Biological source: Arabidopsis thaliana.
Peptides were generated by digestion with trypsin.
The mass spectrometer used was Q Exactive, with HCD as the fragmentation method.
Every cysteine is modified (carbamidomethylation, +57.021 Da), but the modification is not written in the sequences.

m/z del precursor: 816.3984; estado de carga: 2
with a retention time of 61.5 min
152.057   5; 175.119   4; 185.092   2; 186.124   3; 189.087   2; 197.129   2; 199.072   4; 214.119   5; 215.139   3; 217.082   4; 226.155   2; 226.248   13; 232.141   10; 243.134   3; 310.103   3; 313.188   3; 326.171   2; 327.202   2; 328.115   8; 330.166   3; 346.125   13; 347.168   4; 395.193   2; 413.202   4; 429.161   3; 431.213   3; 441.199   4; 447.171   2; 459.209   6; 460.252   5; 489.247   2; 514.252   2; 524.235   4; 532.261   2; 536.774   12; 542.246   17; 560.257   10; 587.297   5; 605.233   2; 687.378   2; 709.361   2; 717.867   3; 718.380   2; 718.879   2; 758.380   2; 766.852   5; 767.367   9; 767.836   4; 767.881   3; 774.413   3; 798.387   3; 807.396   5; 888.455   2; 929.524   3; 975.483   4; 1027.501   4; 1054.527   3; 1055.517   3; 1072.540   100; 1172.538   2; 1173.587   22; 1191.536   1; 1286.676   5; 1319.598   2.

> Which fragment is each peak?
* 175.119 = y(1) +R
* 232.141 = y(2) +G
* 347.168 = y(3) +D
* 460.252 = y(4) +L
* 687.378 = y(6) +NI
* 774.413 = y(7) +S
* 888.455 = y(8) +N
* 975.483 = y(9) +S
* 1072.540 = y(10) +P
* 536.774 = y(10)^2
* 1173.587 = y(11) +T
* 587.297 = y(11)^2
* 1286.676 = y(12) +L
* 217.082 = b(2) +ES
* 346.125 = b(3) +E
* 459.209 = b(4) +L
* 560.257 = b(5) +T
* 1172.538 = b(11)
* 1054.527 = y(10)-H2O
* 1055.517 = y(10)-NH3
* 199.072 = b(2)-H2O
* 328.115 = b(3)-H2O
* 441.199 = b(4)-H2O
* 542.246 = b(5)-H2O
* 189.087 = a(2)
* 431.213 = a(4)
* 532.261 = a(5)
* 807.396 = p-H2O^2
* 185.092 = int. PS
* 197.129 = int. LT-H2O
* 215.139 = int. LT
* 243.134 = int. EL
* 330.166 = int. SEL

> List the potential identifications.
ESELTPSNSNILDGR
Match confidence: 0.99

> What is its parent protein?
Peptidyl-prolyl cis-trans isomerase CYP38, chloroplastic (CYP38, Q9SSA5), residues 379 to 393; the same sequence is also encoded elsewhere (other genes: 1).